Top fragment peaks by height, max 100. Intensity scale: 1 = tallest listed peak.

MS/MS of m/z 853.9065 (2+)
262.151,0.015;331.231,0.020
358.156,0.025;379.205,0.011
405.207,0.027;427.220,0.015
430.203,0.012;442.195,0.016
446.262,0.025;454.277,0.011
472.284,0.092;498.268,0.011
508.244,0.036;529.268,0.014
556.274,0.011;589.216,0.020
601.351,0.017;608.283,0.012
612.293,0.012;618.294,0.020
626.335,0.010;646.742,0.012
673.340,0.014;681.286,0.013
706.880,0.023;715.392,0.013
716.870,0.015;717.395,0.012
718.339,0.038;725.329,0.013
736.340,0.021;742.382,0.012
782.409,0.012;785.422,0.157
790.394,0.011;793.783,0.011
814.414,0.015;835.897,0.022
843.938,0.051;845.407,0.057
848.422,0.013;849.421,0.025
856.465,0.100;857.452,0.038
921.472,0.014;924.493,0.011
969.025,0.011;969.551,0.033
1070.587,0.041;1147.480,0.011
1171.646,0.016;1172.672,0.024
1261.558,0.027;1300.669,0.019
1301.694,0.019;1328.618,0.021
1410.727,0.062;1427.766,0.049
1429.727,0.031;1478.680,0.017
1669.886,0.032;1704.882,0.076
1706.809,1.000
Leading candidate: HQIQ(deam)SYTC(cam)EIDALK, 40%
Precursor neutral mass: 1705.798 Da
Interpreted peaks: {"precursor": 1706.809, "precursor-NH3 2+": 845.407, "b4": 508.244, "b10": 1261.558, "y4": 446.262, "y11": 1328.618, "y3": 331.231, "y7": 848.422, "b7 2+": 430.203, "b3": 379.205}

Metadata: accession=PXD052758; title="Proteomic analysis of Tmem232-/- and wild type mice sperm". The sample originates from Mus musculus. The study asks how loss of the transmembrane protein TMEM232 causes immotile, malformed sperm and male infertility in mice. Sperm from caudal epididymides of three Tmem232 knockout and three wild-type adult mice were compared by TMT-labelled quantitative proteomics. Recorded for this sample: material: sperm from caudal epididymis; time: 8 weeks old; multiplexed genotypes: Tmem232 knockout and wild type. Cleaved with trypsin. The measurements were made on timsTOF Pro. Charge deconvolution was applied to those fragments whose charge was readable.